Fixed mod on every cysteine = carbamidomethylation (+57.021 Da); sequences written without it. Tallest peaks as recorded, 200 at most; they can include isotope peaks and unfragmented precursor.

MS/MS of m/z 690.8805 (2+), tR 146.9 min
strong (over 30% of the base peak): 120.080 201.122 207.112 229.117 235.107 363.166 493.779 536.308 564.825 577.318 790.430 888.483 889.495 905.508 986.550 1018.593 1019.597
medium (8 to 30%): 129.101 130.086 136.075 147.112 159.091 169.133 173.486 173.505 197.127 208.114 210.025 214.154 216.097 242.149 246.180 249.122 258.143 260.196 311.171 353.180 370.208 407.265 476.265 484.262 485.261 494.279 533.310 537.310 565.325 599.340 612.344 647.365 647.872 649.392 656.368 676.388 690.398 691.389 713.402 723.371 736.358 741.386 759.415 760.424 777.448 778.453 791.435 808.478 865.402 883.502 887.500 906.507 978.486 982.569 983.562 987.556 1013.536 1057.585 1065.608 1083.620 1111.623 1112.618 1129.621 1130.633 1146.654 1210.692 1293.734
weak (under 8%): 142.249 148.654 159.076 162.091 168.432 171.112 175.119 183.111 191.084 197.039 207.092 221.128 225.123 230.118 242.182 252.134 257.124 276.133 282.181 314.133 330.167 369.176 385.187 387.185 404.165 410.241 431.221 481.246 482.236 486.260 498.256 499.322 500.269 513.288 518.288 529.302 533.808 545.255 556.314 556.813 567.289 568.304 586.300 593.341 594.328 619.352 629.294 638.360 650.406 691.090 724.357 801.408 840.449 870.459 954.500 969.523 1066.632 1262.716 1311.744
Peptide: SFQLQQIEFLK - 99%
Modifications: none | Molecular formula: C65H101N15O18 | Mass error: +1.1 ppm | Backbone bonds with an ion: 10 of 10 | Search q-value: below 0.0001 | Protein match: Double-stranded RNA-specific adenosine deaminase (Adar, Q99MU3) | Protein positions: 43-53 | Organism: Mus musculus | Neutral mass: 1379.746 Da | Order taken from the database: none
Annotated peaks:
147.112 y1 +K
260.196 y2 +L
407.265 y3 +F
536.308 y4 +E
649.392 y5 +I
777.448 y6 +Q
905.508 y7 +Q
1018.593 y8 +L
1146.654 y9 +Q
1293.734 y10 +F
647.365 y10++
235.107 b2 +SF
363.166 b3 +Q
129.101 y1-H2O
130.086 y1-NH3
518.288 y4-H2O
760.424 y6-NH3
887.500 y7-H2O
888.483 y7-NH3
1129.621 y9-NH3
564.825 y9-H2O++
638.360 y10-H2O++
586.300 b5-H2O
207.112 a2
370.208 internal QLQ
120.080 imm(F)
208.114 a2 M+1
537.310 y4 M+1
565.325 y9-H2O++ M+1
647.872 y10++ M+1
778.453 y6 M+1
906.507 y7 M+1
1019.597 y8 M+1
1130.633 y9-NH3 M+1

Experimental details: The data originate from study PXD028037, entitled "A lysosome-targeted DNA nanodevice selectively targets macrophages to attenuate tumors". Sample: Mus musculus. Peptides were generated by digestion with trypsin. MS/MS on Orbitrap Fusion Lumos, fragmentation by HCD.